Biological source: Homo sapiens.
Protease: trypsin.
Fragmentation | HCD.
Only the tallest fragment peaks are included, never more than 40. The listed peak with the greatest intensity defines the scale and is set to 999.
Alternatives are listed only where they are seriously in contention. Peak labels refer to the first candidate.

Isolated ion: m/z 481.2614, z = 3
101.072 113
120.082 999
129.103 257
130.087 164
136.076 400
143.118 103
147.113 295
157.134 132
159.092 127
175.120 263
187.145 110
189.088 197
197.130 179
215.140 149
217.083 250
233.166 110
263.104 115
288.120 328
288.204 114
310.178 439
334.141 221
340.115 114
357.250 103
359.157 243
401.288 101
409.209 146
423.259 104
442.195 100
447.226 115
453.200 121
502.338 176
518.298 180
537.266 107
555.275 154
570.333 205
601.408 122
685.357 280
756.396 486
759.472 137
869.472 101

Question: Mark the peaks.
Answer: 120.082: F immonium, 129.103: y1-H2O, 130.087: y1-NH3, 136.076: Y immonium, 147.113: y1, 187.145: int. LT-CO, 189.088: a2, 197.130: int. LT-H2O, 215.140: int. LT, 217.083: b2, 263.104: int. DF, 288.120: b3, 310.178: y2, 334.141: int. ADF, 359.157: b4, 423.259: y3, 447.226: int. LADF, 555.275: b6-H2O, 570.333: y4, 685.357: y5, 756.396: y6, 869.472: y7

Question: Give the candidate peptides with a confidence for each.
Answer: SEAALTLADFIYK, very high, 99%

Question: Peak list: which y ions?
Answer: y1, y2, y3, y4, y5, y6 and y7.